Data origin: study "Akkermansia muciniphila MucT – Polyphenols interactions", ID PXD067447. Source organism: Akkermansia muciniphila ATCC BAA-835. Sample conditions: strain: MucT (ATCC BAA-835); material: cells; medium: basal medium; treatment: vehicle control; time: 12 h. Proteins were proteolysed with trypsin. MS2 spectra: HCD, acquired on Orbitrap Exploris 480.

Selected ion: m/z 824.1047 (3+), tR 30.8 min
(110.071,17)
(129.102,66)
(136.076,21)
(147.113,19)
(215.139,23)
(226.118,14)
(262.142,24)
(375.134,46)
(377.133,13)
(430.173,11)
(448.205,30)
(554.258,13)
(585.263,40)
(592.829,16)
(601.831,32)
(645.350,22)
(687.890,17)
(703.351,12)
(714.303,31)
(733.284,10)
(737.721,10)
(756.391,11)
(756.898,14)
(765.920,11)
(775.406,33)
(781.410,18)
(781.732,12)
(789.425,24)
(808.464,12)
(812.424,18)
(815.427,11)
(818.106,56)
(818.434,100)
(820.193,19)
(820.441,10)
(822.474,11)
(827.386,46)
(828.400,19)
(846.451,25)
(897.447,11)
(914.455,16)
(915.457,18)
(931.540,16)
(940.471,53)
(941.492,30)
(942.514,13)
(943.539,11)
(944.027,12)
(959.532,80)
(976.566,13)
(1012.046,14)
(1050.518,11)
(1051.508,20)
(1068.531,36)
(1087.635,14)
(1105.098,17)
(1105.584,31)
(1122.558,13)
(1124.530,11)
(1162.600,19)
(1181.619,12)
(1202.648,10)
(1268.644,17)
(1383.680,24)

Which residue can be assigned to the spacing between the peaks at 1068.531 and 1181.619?
The spacing comes out at 113.088. That corresponds to leucine or isoleucine (L/I), residue mass 113.084.

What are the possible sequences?
EIYRNLGLKDSLQLLEHGEDK, 99%

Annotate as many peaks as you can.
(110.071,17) [immonium H]
(129.102,66) [y1-H2O]
(136.076,21) [immonium Y]
(147.113,19) [y1]
(215.139,23) [a2]
(226.118,14) [?]
(262.142,24) [y2]
(375.134,46) [?]
(377.133,13) [?]
(430.173,11) [?]
(448.205,30) [y4]
(554.258,13) [?]
(585.263,40) [y5]
(592.829,16) [b10-H2O^2+]
(601.831,32) [b10^2+]
(645.350,22) [b11^2+]
(687.890,17) [?]
(703.351,12) [?]
(714.303,31) [y6]
(733.284,10) [?]
(737.721,10) [?]
(756.391,11) [y13^2+]
(756.898,14) [y13^2+ isotope]
(765.920,11) [b13^2+]
(775.406,33) [?]
(781.410,18) [?]
(781.732,12) [?]
(789.425,24) [b6]
(808.464,12) [?]
(812.424,18) [?]
(815.427,11) [?]
(818.106,56) [precursor-H2O^3+]
(818.434,100) [precursor-NH3^3+]
(820.193,19) [?]
(820.441,10) [?]
(822.474,11) [b14^2+]
(827.386,46) [y7]
(828.400,19) [?]
(846.451,25) [b7]
(897.447,11) [?]
(914.455,16) [?]
(915.457,18) [?]
(931.540,16) [a8]
(940.471,53) [y8]
(941.492,30) [?]
(942.514,13) [b8-NH3]
(943.539,11) [b16^2+]
(944.027,12) [?]
(959.532,80) [b8]
(976.566,13) [?]
(1012.046,14) [b17^2+]
(1050.518,11) [y9-H2O]
(1051.508,20) [y9-NH3]
(1068.531,36) [y9]
(1087.635,14) [b9]
(1105.098,17) [b19^2+]
(1105.584,31) [y19-H2O^2+]
(1122.558,13) [?]
(1124.530,11) [?]
(1162.600,19) [b20^2+]
(1181.619,12) [y10]
(1202.648,10) [b10]
(1268.644,17) [y11]
(1383.680,24) [y12]